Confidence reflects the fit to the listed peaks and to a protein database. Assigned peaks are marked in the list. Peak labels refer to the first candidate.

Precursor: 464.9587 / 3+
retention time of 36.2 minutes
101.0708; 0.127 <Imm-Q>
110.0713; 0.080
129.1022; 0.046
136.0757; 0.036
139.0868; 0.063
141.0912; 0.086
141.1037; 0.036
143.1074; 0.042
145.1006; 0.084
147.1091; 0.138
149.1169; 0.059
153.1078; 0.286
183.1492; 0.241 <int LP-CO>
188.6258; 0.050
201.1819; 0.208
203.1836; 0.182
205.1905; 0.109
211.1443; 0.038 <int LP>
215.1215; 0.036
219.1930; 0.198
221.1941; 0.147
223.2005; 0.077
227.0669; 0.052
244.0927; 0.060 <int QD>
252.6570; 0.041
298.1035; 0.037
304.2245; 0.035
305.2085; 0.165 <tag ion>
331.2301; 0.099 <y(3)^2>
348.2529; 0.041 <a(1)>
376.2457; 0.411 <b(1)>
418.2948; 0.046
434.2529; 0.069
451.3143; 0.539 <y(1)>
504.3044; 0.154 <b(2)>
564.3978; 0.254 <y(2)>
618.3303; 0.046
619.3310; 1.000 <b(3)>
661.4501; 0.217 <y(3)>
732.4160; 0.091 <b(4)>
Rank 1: (+304.21)-AQDLPLK(+304.21) (0.99)
Monoisotopic mass: 1391.8598 Da | Mass error: -3.9 ppm | Organism: Capra hircus | Precursor neutral mass: 1391.854 Da | Order taken from the database: none

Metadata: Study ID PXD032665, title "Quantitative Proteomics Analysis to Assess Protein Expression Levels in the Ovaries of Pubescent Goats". This sample is of Capra hircus origin. Sample conditions: strain: Anhui white goat; material: ovary; itraq mix: prepubertal and pubertal ovaries. Proteins were subjected to digestion with trypsin. Mass spectrometer used: Q Exactive HF.